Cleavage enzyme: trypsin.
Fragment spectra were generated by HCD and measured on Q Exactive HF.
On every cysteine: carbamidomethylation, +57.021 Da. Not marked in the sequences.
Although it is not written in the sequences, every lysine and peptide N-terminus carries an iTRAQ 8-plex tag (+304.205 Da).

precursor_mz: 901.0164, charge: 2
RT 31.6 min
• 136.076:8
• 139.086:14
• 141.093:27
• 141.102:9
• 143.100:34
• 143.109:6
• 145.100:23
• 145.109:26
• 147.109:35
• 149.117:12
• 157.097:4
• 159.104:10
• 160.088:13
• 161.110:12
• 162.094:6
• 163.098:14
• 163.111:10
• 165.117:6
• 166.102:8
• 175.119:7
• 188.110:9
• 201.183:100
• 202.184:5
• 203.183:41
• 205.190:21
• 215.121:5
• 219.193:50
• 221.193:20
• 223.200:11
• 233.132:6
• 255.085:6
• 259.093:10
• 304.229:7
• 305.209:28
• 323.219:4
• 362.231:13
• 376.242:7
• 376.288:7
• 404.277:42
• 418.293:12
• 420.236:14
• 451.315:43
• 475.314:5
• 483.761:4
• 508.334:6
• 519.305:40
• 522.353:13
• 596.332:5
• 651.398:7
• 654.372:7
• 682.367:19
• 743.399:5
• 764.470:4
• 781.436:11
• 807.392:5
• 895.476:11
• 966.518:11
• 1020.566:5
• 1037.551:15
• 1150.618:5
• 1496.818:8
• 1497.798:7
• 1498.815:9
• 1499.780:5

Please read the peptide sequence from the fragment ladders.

The precursor m/z of 901.0164 at charge 2+ translates to a neutral mass of 1800.018 Da.

From the C-terminus, the y series, with water plus one proton (19.018) as its origin:
y1 451.315: +432.297 = K(+304.21)
y2 522.353: +71.038 = A
y3 651.398: +129.045 = E
y4 764.470: +113.072 = L/I
Gap from the last y ion to MH+: 1036.56 = a gap that this step does not resolve

b ladder, read from the N-terminal end, beginning with a proton (1.007):
b1 404.277: +403.270 = V with the terminal +304.21
b2 519.305: +115.028 = a gap consistent with D
b3 682.367: +163.062 = Y
b4 781.436: +99.069 = V
b5 895.476: +114.040 = N
b6 966.518: +71.042 = A
b7 1037.551: +71.033 = A
b8 1150.618: +113.067 = L/I
MH+ minus water minus the last b ion: 632.40 = a gap that this step does not resolve

Result: V{115.028}YVNAALEAK, incomplete where a mass is shown. Mass does not tell L from I, so L stands for either.

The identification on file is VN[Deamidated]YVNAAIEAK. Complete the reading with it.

The gap of 115.028 is N[Deamidated], calculated 115.027.
The peptide's calculated mass is 1800.024 Da.

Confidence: 99%
Peak annotations:
451.32,y1
404.28,b1
519.31,b2
305.21,intact tag
682.37,b3
1037.55,b7
522.35,y2
781.44,b4
895.48,b5
966.52,b6
136.08,immonium Y
654.37,a3
651.40,y3
376.29,a1
1150.62,b8
764.47,y4